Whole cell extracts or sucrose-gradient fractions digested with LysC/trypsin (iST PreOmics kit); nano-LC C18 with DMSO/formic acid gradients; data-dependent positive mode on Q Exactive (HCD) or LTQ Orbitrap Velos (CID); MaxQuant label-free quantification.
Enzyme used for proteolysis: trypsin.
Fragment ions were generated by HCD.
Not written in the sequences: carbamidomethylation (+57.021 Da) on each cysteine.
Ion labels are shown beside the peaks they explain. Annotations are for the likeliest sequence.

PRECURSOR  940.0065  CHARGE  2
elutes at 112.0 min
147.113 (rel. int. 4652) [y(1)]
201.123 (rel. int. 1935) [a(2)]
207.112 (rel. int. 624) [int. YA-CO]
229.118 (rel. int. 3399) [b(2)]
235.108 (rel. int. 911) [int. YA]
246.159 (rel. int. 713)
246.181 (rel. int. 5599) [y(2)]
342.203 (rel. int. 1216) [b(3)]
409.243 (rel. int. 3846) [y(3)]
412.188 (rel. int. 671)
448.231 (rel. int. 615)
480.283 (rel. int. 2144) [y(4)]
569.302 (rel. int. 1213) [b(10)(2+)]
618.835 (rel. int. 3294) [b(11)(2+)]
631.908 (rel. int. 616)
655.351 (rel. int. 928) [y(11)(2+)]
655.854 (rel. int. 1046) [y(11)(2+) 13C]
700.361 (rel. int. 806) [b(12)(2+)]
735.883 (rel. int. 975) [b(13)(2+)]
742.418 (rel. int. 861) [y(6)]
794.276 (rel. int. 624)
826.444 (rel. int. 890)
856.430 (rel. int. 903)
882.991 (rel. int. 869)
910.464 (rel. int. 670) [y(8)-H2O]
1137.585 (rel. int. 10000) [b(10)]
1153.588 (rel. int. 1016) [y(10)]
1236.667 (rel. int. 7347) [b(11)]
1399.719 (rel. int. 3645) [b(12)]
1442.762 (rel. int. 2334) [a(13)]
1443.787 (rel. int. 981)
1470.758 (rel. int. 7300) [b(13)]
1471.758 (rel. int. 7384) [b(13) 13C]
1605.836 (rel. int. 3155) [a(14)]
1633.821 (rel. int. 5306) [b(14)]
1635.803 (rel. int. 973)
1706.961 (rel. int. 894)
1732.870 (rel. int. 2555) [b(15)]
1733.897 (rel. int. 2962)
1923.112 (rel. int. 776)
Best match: DIIIDRPQADVYAYVK
Posterior probability: 0.99
Next best: -
Modified residues: none | Calculated monoisotopic mass: 1877.9887 Da | Error: +5.2 ppm | Matched intensity: 87% | Protein match: Polyketide cyclase (Bd3652, Q6MHA0) | Order not fixed by the main ion series: D1-I2, I4-D5, P7-D10